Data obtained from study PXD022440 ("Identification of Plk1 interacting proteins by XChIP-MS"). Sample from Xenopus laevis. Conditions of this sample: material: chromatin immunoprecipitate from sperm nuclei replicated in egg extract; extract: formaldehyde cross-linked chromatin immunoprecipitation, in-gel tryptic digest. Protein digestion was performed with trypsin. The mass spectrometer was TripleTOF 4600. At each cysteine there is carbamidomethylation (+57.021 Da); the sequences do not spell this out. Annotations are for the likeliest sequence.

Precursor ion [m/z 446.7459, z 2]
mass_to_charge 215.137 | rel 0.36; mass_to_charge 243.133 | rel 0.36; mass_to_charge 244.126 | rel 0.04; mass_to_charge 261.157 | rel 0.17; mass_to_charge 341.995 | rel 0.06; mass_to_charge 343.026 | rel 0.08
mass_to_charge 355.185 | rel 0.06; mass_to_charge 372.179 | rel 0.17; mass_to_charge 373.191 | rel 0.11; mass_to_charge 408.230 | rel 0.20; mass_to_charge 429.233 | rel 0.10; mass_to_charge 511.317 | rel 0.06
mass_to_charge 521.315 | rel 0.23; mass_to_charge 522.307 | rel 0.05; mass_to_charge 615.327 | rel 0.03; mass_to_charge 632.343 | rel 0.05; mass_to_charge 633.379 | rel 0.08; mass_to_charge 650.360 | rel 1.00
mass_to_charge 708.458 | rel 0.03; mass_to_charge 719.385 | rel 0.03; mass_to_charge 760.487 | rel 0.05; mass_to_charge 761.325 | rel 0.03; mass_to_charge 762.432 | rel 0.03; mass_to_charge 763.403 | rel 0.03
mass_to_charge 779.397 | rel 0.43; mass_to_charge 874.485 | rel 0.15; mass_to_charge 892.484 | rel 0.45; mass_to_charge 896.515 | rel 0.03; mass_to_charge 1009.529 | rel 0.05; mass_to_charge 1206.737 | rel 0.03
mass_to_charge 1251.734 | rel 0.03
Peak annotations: 261.157 -> y_2, 408.230 -> y_3, 521.315 -> y_4, 650.360 -> y_5, 779.397 -> y_6, 243.133 -> b_2, 372.179 -> b_3, 244.126 -> y_2-NH3, 632.343 -> y_5-H2O, 215.137 -> a_2, 892.484 -> prec
Plausible peptides:
1. LEELFNK: 0.99
Chemical formula: C41H65N9O13 | Calculated mass: 891.4702 Da | Error: +7.9 ppm | Share of listed intensity explained: 76% | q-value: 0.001 | Measured neutral mass: 891.477 Da